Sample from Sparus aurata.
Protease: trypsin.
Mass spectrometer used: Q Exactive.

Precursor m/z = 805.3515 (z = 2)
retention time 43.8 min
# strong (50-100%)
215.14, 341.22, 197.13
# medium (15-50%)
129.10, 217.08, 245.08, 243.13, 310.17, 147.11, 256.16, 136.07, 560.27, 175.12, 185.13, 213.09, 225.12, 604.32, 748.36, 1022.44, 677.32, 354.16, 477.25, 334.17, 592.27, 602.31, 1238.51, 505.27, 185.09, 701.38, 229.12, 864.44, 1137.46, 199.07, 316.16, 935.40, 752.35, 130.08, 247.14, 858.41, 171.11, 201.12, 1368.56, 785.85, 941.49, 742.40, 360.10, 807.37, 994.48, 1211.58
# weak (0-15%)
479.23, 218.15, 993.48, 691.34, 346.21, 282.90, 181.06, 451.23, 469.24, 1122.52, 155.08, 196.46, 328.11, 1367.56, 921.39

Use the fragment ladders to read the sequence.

The uncharged mass of the precursor at m/z 805.3515 (2+) is 1608.688 Da.

Reading the y ions from the C-terminus, with water plus a proton (19.018) as the start:
y1 147.11: +128.09 = K
y2 218.15: +71.04 = A
y3 346.21: +128.06 = Q
y4 477.25: +131.04 = M
y5 592.27: +115.02 = D
y6 691.34: +99.07 = V
y8 935.40: +244.06 = a mass that would fit D + E
y9 1022.44: +87.04 = S
y10 1137.46: +115.02 = D
y11 1238.51: +101.05 = T
y12 1367.56: +129.05 = E
Gap from the last y ion to MH+: 242.14 = a mass that would fit E + L/I, or K + N

That gives [242.14]ETDS[244.06]VDMQAK; these steps do not settle the rest.

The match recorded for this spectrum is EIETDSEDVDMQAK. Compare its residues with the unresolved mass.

Gap 242.14 -> EI (242.127)
Gap 244.06 -> ED (244.070)
The whole peptide comes to 1608.682 Da, against 1608.688 measured.

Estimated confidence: 99%
Ion assignments:
y1-H2O	129.10
y1-NH3	130.08
y1	147.11
y2-NH3	201.12
a2	215.14
y2	218.15
b2-H2O	225.12
b2	243.13
y3	346.21
b3-H2O	354.16
y4	477.25
y5	592.27
y6	691.34
y8	935.40
y9	1022.44
y10	1137.46
y11	1238.51
y12	1367.56
y12 13C	1368.56